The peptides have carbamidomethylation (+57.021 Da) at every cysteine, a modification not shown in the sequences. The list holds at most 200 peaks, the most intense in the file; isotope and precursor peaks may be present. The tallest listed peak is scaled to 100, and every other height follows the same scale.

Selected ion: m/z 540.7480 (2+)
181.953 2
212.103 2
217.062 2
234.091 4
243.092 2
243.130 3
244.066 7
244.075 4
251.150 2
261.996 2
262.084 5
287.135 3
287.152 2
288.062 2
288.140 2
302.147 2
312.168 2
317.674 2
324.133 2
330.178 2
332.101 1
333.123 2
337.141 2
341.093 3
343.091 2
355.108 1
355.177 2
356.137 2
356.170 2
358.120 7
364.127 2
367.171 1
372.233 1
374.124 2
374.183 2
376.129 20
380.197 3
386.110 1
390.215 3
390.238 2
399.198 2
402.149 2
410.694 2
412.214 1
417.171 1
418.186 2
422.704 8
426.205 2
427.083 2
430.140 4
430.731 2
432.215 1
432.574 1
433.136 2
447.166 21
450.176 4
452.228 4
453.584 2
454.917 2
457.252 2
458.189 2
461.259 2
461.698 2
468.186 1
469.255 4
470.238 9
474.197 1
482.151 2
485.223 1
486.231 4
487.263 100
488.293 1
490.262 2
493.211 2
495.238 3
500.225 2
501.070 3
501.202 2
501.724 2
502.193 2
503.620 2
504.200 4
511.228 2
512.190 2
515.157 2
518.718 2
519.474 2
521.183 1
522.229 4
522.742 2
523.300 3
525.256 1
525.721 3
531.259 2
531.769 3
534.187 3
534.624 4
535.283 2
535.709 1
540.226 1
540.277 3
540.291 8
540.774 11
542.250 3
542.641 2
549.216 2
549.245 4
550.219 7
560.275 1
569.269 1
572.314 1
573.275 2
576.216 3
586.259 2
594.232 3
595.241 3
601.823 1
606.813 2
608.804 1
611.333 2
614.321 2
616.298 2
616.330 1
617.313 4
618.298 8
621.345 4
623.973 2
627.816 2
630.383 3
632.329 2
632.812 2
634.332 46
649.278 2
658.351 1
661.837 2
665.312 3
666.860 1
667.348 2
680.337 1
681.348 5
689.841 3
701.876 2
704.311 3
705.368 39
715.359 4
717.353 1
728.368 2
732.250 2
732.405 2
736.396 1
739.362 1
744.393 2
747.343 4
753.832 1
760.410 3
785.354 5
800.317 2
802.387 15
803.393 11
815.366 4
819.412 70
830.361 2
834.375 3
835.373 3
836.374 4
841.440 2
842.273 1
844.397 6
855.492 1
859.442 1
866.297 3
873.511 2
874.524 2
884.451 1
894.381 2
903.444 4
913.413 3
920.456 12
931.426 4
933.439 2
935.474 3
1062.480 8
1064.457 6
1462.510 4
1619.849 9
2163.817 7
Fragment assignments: y5+ = 487.263; y8+ = 819.412; y6+ = 634.332; y7+ = 705.368; b4+ = 447.166; b3+ = 376.129; y8-NH3+ = 802.387; y9+ = 920.456; y8-NH3+ isotope = 803.393; y5-NH3+ = 470.238; b3-H2O+ = 358.120; b2+ = 262.084; b4-NH3+ = 430.140; a2+ = 234.091; y5-H2O+ = 469.255; b2-H2O+ = 244.075; b5+ = 594.232; internal-TNA = 287.135; y3-NH3+ = 302.147
Best hit: CTNAFPAGSR
Match confidence: 99%
Mods: only the fixed ones; Elemental formula: C44H69N15O15S; Monoisotopic mass: 1079.4818 Da; Intensity explained: 47%; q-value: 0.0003; Order not fixed by the main ion series: P6-R10

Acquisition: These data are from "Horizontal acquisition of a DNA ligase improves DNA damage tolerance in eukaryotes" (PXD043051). The sample under study is from Adineta vaga. Sample details: material: whole animal soluble protein extract. Proteolysis: trypsin. Acquisition instrument: timsTOF Pro.